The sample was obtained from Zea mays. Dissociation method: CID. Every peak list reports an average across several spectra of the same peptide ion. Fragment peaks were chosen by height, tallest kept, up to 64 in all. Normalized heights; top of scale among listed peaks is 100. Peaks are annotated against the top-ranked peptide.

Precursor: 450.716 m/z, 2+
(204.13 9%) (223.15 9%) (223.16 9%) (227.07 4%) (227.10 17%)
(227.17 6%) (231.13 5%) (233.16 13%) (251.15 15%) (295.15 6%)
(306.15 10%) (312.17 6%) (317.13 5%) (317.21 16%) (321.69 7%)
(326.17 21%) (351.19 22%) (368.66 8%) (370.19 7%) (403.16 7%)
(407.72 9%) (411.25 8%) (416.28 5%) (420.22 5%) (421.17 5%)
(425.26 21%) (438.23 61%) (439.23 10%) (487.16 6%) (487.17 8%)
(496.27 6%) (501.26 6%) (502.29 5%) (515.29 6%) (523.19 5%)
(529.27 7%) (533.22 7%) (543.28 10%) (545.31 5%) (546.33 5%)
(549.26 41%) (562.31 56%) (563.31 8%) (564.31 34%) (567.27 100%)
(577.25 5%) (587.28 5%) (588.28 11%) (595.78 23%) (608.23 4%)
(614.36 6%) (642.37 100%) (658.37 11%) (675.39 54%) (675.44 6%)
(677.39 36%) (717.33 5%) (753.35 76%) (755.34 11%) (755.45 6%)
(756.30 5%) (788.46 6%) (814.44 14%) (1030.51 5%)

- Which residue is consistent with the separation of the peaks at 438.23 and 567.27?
  It works out to 129.04, which fits glutamate (E) (residue mass 129.04).

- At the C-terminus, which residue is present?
  Lysine (K)

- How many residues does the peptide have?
  7 residues in total.

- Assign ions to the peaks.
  {"204.13": "y2 +GK", "351.19": "y3 +F", "438.23": "y4 +S", "567.27": "y5 +E", "753.35": "y6 +W", "420.22": "y4-18", "549.26": "y5-18", "368.66": "y6-17^2+", "306.15": "a2", "421.17": "internal-ESFG", "439.23": "y4 isotope"}

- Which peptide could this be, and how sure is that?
  FWESFGK
How sure: firm, 99%

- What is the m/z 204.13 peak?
  Ion: y2. m/z: 204.13. Corresponds to the last 2 residues (GK), charge 1+.

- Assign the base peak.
  Assignment for m/z 567.27: y5, i.e. the last 5 residues (ESFGK), charge 1+.